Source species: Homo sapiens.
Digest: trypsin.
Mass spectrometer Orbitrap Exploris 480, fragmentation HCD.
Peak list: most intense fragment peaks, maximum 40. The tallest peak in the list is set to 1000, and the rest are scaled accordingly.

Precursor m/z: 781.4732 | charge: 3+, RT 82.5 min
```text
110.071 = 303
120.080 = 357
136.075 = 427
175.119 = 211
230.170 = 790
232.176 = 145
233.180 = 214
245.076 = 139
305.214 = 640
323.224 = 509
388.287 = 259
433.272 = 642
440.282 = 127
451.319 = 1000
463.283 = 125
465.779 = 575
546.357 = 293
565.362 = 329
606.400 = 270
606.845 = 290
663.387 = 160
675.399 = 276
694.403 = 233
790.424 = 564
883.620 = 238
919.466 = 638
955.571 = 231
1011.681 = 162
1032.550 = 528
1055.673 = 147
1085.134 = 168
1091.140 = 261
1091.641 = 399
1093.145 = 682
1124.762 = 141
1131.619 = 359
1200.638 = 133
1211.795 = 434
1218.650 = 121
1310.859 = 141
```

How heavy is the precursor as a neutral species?
Take the m/z, subtract 1.00728, multiply what remains by 3, and you get 2341.398 Da.

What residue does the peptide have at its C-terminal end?
Lysine, written K.

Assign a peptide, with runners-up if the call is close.
[TMTpro]-QLEDELVSLQK[TMTpro]K[TMTpro] (confidence 0.99)

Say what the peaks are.
451.319: y1
883.620: y2
1011.681: y3
1124.762: y4
1211.795: y5
606.400: y5++
1310.859: y6
955.571: y11++
433.272: b1
546.357: b2
675.399: b3
790.424: b4
919.466: b5
1032.550: b6
1131.619: b7
1218.650: b8
1200.638: b8-H2O
245.076: int(ED)
305.214: intact tag

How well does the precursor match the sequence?
A theoretical m/z of 781.4752 puts the error at -2.6 ppm.

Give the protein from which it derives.
Tropomyosin alpha-1 chain (TPM1, P09493), residues 38 to 49.

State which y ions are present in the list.
y1, y2, y3, y4, y5, y6 and y11.

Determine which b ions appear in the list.
b1, b2, b3, b4, b5, b6, b7 and b8.